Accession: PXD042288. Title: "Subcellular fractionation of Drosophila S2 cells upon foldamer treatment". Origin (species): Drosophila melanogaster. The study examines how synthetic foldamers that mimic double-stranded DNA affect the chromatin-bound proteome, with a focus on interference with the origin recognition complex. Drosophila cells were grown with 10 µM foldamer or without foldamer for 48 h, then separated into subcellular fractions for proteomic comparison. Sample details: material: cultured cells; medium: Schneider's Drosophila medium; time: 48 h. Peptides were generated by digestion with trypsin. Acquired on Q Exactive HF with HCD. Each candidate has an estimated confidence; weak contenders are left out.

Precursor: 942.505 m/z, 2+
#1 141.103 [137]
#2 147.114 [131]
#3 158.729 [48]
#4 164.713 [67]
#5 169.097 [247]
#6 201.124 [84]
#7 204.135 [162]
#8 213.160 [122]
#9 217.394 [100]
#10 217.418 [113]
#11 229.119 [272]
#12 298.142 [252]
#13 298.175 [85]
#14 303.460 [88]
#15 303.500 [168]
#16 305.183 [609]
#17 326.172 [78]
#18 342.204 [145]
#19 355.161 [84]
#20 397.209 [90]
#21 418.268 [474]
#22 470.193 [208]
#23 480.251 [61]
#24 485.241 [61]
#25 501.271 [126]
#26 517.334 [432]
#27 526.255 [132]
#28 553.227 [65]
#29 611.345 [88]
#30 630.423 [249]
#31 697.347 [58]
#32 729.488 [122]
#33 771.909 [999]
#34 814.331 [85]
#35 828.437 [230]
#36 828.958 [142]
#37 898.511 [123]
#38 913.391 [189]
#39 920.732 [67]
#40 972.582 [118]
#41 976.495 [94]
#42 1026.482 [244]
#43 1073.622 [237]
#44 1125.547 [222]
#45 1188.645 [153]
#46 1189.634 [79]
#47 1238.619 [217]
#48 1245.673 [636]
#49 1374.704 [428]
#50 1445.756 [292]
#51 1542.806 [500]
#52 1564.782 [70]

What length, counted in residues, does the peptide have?
The peptide is 18 residues long.

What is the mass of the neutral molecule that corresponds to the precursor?
1882.995 Da; that is (m/z − 1.00728) times 2.

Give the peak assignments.
771.91 = y15++ | 1245.67 = y12+ | 305.18 = y3+ | 1542.81 = y15+ | 418.27 = y4+ | 517.33 = y5+ | 1374.70 = y13+ | 1445.76 = y14+ | 229.12 = b2+ | 298.14 = internal PAE | 630.42 = y6+ | 169.10 = internal PA | 1026.48 = b10+ | 1073.62 = y10+ | 470.19 = internal PAEGD | 204.14 = y2+ | 1188.65 = y11+ | 342.20 = b3+ | 141.10 = internal PA-CO | 147.11 = y1+ | 729.49 = y7+ | 213.16 = internal VI | 972.58 = y9+ | 397.21 = internal DLPA | 201.12 = a2+ | 355.16 = internal PAEG | 326.17 = internal DLP

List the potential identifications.
IDLPAEGDTNEVIVITGK
Confidence in the match: secure, 99%

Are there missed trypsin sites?
None.

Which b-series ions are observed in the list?
b2, b3 and b10.

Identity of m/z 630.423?
The peak at m/z 630.423 belongs to y6+, i.e. the last 6 residues (IVITGK), charge 1+.

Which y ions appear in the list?
y1, y2, y3, y4, y5, y6, y7, y9, y10, y11, y12, y13, y14 and y15.